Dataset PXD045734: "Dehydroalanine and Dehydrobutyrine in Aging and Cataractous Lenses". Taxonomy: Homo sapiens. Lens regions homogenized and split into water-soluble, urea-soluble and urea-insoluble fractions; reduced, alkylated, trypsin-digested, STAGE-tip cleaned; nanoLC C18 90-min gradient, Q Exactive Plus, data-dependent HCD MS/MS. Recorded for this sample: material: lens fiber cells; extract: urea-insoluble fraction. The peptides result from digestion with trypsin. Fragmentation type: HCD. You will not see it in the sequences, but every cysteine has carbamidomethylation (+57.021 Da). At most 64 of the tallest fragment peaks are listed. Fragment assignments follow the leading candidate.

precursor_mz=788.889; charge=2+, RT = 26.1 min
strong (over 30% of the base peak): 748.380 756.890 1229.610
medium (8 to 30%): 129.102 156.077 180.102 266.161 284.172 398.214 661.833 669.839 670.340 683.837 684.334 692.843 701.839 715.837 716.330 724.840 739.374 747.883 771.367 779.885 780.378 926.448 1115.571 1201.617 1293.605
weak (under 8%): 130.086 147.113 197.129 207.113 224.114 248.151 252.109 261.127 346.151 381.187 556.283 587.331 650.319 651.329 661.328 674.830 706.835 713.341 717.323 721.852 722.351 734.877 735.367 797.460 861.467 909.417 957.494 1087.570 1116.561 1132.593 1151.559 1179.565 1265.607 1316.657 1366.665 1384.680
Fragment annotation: 129.10 is y1-H2O | 130.09 is y1-NH3 | 147.11 is y1 | 197.13 is b2-CH4SO | 261.13 is b2 | 266.16 is y2-H2O | 284.17 is y2 | 381.19 is y3-NH3 | 398.21 is y3 | 556.28 is y5 | 587.33 is b5-CH4SO | 650.32 is y11-NH3++ | 651.33 is b5 | 706.84 is b12-H2O++ | 715.84 is b12++ | 748.38 is b6 | 756.89 is p-CH4SO++ | 779.89 is p-H2O++ | 780.38 is p-NH3++ | 861.47 is b7 | 909.42 is y8-NH3 | 926.45 is y8 | 957.49 is b8-CH4SO | 1115.57 is b10-CH4SO | 1179.57 is b10 | 1229.61 is y10 | 1265.61 is a11 | 1293.61 is b11 | 1316.66 is y11 | 1366.67 is b12-CH4SO
Rank 1: LM[+15.9949]SFRPICSANHK
Conf.: confident
Mods: oxidation on M2 | Formula: C67H109N21O19S2 | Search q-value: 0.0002 | From protein: Beta-crystallin A3 (CRYBA1, P05813) | Observed mass: 1575.763 Da